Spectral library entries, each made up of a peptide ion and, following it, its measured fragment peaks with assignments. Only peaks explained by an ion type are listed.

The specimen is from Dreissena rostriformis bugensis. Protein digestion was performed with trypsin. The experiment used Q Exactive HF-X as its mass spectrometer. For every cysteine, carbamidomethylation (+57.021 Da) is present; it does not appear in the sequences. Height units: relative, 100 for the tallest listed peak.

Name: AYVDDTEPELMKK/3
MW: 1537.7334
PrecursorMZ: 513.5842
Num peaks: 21
102.055 10 Imm-E
129.102 39 y1-18
130.086 11 y1-17
136.076 100 Imm-Y
147.113 18 y1
187.107 7 int(VD-28)
207.113 77 a2
215.103 12 int(VD)
227.102 13 int(EP)
231.060 7 int(DD)
235.107 23 b2
275.207 9 y2
340.186 15 int(PEL)
373.218 12 y6^2+
406.249 7 y3
519.331 10 y4
599.325 7 int(PELMK)
745.427 53 y6
975.511 6 y8
1090.539 7 y9
1205.579 9 y10
ID confidence: near certain

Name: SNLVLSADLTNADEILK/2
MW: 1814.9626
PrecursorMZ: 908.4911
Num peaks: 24
129.102 18 y1-18
130.086 7 y1-17
147.112 15 y1
173.128 9 int(LS-28)
185.164 9 int(LV-28)
201.123 17 int(LS)
202.083 87 b2
213.160 7 int(LV)
228.135 7 int(NL)
260.197 10 y2
287.171 12 a3
297.155 13 b3-18
315.166 100 b3
386.238 8 a4
396.227 10 b4-18
414.235 31 b4
502.321 11 y4
802.419 13 y7
903.471 9 y8
1016.562 16 y9
1131.582 17 y10
1202.617 17 y11
1289.650 38 y12
1402.741 24 y13
ID confidence: near certain

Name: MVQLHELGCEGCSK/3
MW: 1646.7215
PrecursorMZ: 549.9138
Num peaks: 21
104.053 46 Imm-M
110.072 33 Imm-H
129.102 67 y1-18
130.087 19 y1-17
143.118 65 int(LG-28)
147.113 41 y1
171.113 14 int(LG)
203.122 100 a2
228.135 18 int(VQ)
231.117 15 b2
234.145 57 y2
251.151 14 int(LH)
267.109 16 int(HE)
451.196 32 y4
580.239 15 y5
588.741 24 y10^2+
700.802 16 y12-17^2+
797.290 38 y7
910.373 31 y8
1039.420 24 y9
1176.479 15 y10
ID confidence: near certain

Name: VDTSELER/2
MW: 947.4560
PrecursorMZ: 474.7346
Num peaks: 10
102.055 29 Imm-E
175.119 99 y1
187.108 46 a2
215.103 42 b2
417.246 23 y3
546.287 25 y4
633.319 51 y5
734.367 100 y6
831.386 34 y7-18
849.396 83 y7
ID confidence: near certain